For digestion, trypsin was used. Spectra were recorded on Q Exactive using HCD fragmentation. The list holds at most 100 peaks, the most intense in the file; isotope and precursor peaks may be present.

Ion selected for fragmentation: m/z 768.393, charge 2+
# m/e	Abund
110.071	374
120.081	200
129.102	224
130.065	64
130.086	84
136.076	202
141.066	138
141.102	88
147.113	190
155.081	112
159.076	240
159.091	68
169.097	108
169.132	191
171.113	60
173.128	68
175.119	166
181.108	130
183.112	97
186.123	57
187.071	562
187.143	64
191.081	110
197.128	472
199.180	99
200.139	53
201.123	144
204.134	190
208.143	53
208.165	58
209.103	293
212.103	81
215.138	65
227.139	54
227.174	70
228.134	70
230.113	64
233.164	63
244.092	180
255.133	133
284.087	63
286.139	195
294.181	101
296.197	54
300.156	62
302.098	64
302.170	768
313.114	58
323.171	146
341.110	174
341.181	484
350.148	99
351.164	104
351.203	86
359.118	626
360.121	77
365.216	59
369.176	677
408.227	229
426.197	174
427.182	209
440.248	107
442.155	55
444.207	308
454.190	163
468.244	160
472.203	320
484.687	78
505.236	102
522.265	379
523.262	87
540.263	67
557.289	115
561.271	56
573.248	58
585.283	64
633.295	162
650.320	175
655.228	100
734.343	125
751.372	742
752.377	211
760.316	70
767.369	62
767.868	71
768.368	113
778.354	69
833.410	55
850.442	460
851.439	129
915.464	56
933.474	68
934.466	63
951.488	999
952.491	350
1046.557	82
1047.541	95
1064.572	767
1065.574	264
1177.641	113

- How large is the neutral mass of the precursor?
  With 1.00728 as the proton mass, (m/z − 1.00728) × 2 = 1534.771 Da.

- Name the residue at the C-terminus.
  K, that is, lysine.

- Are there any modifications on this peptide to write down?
  Modifications to report: none.

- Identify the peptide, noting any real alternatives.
  GEGDILTVTQNGFGK
Probability correct: 99%
Alternative assignments: n/a

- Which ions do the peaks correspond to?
  120.081 imm. F, 129.102 y1-H2O+, 130.086 y1-NH3+, 147.113 y1+, 159.076 a2+, 173.128 int. TV-CO, 183.112 int. TV-H2O, 186.123 y2-H2O+, 187.071 b2+, 187.143 int. LT-CO, 197.128 int. LT-H2O, 199.180 int. IL-CO, 201.123 int. TV, 204.134 y2+, 212.103 int. TQ-H2O, 215.138 int. LT, 227.174 int. IL, 230.113 int. TQ, 244.092 b3+, 284.087 int. EGD-H2O, 286.139 int. GDI, 302.098 int. EGD, 302.170 int. TVT, 341.110 b4-H2O+, 351.203 y3+, 359.118 b4+, 360.121 b4+ M+1, 408.227 y4+, 444.207 a5+, 454.190 b5-H2O+, 472.203 b5+, 505.236 y5-NH3+, 522.265 y5+, 557.289 a6+, 585.283 b6+, 633.295 y6-NH3+, 650.320 y6+, 734.343 y7-NH3+, 751.372 y7+, 752.377 y7+ M+1, 833.410 y8-NH3+, 850.442 y8+, 851.439 y8+ M+1, 933.474 y9-H2O+, 934.466 y9-NH3+, 951.488 y9+, 952.491 y9+ M+1, 1046.557 y10-H2O+, 1047.541 y10-NH3+, 1064.572 y10+, 1065.574 y10+ M+1

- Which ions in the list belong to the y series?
  y1, y2, y3, y4, y5, y6, y7, y8, y9 and y10.

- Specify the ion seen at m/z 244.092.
  The signal at m/z 244.092 corresponds to b3+, namely the first 3 residues (GEG), charge 1+.